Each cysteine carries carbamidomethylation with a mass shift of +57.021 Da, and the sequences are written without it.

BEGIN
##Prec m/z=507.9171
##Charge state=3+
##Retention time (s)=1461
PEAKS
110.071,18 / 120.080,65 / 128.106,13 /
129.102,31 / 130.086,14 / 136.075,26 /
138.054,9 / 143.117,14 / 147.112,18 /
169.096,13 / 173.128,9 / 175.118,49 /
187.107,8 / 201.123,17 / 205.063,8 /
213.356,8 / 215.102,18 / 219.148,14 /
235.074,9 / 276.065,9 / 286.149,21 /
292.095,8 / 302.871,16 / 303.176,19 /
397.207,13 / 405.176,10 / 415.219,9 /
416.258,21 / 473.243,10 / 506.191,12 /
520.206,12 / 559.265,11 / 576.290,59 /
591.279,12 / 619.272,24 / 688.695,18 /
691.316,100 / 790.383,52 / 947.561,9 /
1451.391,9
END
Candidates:
1. VDISM[Oxidation]GLVDCIQR (confidence 99%)
Modified residues: oxidation on M5
Explained intensity: 60%
Backbone bonds with an ion: 9 of 12
Source protein: Carnitine O-palmitoyltransferase 1, muscle isoform (Cpt1b, Q924X2)
Protein positions: 77-89
Taxon: Mus musculus
Neutral mass: 1520.729 Da
Order not shown by the fragments: V1-D2, I3-S4, M5-G6
Peaks accounted for:
* 173.13 = internal IS-CO
* 175.12 = y_1
* 187.11 = a_2
* 201.12 = internal IS
* 205.06 = internal M[Oxidation]G
* 215.10 = b_2
* 235.07 = internal SM[Oxidation]
* 276.07 = internal DC
* 286.15 = y_2-NH3
* 292.10 = internal SM[Oxidation]G
* 303.18 = y_2
* 397.21 = b_4-H2O
* 405.18 = internal ISM[Oxidation]G
* 415.22 = b_4
* 416.26 = y_3
* 559.27 = y_4-NH3
* 576.29 = y_4
* 591.28 = a_6
* 619.27 = b_6
* 691.32 = y_5
* 790.38 = y_6

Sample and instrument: Sample: Mus musculus. Conditions of this sample: treatment: anti-DBT antibody pull-down. Proteins were cut into peptides with trypsin. MS instrument: Q Exactive | fragmentation: HCD.